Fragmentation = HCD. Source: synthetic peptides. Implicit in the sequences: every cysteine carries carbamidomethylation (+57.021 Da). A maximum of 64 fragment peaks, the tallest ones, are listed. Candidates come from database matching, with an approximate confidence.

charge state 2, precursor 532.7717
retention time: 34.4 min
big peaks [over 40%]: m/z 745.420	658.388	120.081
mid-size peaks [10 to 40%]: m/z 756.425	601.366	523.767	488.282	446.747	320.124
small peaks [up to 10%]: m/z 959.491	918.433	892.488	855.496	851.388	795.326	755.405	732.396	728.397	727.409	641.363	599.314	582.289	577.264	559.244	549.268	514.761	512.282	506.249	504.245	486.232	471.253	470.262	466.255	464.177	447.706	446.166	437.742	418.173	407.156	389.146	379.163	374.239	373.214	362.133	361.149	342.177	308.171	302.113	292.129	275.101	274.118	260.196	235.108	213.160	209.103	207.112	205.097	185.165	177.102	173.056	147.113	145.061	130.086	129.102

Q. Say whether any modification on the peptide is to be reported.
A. Nope.

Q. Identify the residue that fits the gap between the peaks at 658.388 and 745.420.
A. The separation is 87.032, consistent with serine (S) at residue mass 87.032.

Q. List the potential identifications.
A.
- DGFSGINNLK (99%)

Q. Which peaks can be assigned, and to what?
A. y7 at 745.420, immonium F at 120.081, y6 at 658.388, b3 at 320.124, y4 at 488.282, y8^2+ at 446.747, prec-H2O^2+ at 523.767, y5 at 601.366, b4 at 407.156, b2 at 173.056, a3 at 292.129, int FS at 235.108, y1 at 147.113, y8-H2O^2+ at 437.742, b4-H2O at 389.146, y8 at 892.488, y3 at 374.239, y7^2+ at 373.214, y9-H2O^2+ at 466.255, int FS-CO at 207.112, y7-NH3 at 728.397, y7-H2O at 727.409, b3-H2O at 302.113, b5-H2O at 446.166, y2 at 260.196, a2 at 145.061, b5 at 464.177, y4-NH3 at 471.253, int GF-CO at 177.102, a6 at 549.268, int GF at 205.097, y6-NH3 at 641.363, y1-NH3 at 130.086, y1-H2O at 129.102, a4 at 379.163, int INN at 342.177, b6 at 577.264, b9 at 918.433

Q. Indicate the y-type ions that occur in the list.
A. y1, y2, y3, y4, y5, y6, y7 and y8.